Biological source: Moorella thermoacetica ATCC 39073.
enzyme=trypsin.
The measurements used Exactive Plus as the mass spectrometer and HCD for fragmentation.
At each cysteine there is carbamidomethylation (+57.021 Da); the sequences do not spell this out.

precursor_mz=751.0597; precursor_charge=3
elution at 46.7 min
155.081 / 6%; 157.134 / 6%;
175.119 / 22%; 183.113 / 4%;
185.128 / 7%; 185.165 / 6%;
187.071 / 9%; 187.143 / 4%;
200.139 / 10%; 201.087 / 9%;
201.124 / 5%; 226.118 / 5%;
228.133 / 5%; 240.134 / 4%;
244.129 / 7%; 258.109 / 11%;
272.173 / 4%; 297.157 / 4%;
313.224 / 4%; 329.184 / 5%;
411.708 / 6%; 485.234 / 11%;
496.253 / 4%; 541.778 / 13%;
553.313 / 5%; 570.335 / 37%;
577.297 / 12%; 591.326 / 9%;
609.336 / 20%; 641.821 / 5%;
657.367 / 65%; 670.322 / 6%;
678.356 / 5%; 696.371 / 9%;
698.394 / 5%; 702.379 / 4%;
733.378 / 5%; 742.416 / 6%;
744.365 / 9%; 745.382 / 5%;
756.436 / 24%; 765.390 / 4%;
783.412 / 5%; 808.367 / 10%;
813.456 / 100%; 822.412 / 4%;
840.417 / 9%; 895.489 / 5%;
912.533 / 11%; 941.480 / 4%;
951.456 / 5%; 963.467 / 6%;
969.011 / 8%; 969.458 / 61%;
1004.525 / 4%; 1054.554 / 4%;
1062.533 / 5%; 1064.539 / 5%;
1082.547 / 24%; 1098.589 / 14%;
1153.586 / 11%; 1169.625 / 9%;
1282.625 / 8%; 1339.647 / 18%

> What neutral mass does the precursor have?
It comes to 2250.157 Da, via (m/z − 1.00728) × 3.

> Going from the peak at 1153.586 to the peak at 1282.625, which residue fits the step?
Gap: 129.039 | Match: glutamate (E) | Residue mass: 129.043

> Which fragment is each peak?
- 175.119: y1
- 570.335: y5
- 657.367: y6
- 329.184: y6++
- 756.436: y7
- 813.456: y8
- 912.533: y9
- 1098.589: y11
- 1169.625: y12
- 496.253: b5
- 609.336: b6
- 696.371: b7
- 840.417: b9
- 969.458: b10
- 485.234: b10++
- 1082.547: b11
- 541.778: b11++
- 1153.586: b12
- 577.297: b12++
- 1282.625: b13
- 641.821: b13++
- 1339.647: b14
- 670.322: b14++
- 553.313: y5-NH3
- 895.489: y9-NH3
- 591.326: b6-H2O
- 678.356: b7-H2O
- 765.390: b8-H2O
- 822.412: b9-H2O
- 411.708: b9-H2O++
- 951.456: b10-H2O
- 1064.539: b11-H2O
- 1054.554: a11
- 745.382: parent-NH3+++
- 157.134: int(IA-CO)
- 183.113: int(VT-H2O)
- 185.128: int(IA)
- 187.071: int(GE)
- 200.139: int(QV-CO)
- 201.087: int(AE)
- 201.124: int(VT)
- 226.118: int(GVS-H2O)
- 228.133: int(QV)
- 244.129: int(GVS)
- 258.109: int(AEG)
- 297.157: int(PAQ)

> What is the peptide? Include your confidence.
HGVTTISSGEIAEGVGVSPAQVR
Estimated confidence: 99%

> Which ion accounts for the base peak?
The ion at m/z 813.456 is y8, corresponding to the last 8 residues (GVSPAQVR), charge 1+.

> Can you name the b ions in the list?
b5, b6, b7, b9, b10, b11, b12, b13 and b14.

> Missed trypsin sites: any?
Zero missed sites.